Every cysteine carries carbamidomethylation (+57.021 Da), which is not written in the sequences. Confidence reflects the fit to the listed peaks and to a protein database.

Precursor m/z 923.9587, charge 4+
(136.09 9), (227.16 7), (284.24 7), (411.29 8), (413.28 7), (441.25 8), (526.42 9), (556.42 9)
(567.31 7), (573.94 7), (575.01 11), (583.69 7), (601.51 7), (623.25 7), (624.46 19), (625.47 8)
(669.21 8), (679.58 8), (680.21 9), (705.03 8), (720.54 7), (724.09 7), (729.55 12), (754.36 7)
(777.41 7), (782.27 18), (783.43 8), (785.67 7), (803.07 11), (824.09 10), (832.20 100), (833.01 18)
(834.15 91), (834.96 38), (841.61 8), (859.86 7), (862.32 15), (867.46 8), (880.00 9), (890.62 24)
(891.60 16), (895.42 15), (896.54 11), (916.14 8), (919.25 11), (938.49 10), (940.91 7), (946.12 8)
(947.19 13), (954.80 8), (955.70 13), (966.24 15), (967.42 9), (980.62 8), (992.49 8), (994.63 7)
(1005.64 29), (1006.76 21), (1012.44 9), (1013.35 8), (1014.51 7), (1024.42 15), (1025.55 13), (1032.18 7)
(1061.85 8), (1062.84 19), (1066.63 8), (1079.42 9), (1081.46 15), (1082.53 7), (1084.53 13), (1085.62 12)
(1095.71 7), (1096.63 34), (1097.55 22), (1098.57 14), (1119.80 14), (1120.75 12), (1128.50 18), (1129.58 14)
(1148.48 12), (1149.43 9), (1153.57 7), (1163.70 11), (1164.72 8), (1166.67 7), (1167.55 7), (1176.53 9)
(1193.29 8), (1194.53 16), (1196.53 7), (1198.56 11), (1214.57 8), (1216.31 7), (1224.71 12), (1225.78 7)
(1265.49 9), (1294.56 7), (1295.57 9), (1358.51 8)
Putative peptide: ADTHDEILEGLNFN[Deamidated]LTEIPEAQIHEGFQELLR
Confidence: tentative, 40%
Not ruled out: ADTHDEILEGLNFNLTEIPEAQIHEGFQELLR via the M+1 peak (doubtful, 20%); ADTHDEILEGLNFNLTEIPEAQ[Deamidated]IHEGFQELLR (doubtful, 15%); ADTHDEILEGLNFNLTEIPEAQIHEGFQ[Deamidated]ELLR (doubtful, 10%)
Protein's organism: Homo sapiens
Ions assigned for the first candidate: 862.32 y_7 | 1128.50 y_9 | 1005.64 y_17++ | 1119.80 y_19++ | 1193.29 y_20++ | 669.21 b_6 | 782.27 b_7 | 895.42 b_8 | 1024.42 b_9 | 1081.46 b_10 | 1194.53 b_11 | 1176.53 b_11-H2O | 1153.57 b_21-H2O++ | 834.15 y_14++ or y_21+++ | 890.62 y_15++ or y_23+++ | 783.43 b_7 M+1 | 896.54 b_8 M+1 | 1082.53 b_10 M+1 | 1129.58 y_9 M+1

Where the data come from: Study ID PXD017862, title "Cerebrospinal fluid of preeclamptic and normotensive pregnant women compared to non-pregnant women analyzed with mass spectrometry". Derived from Homo sapiens. Experimental condition: material: cerebrospinal fluid. Digested with trypsin. For these measurements the instrument was Orbitrap Fusion Lumos and fragmentation was done by HCD. Fragment tolerance: 0.5 m/z.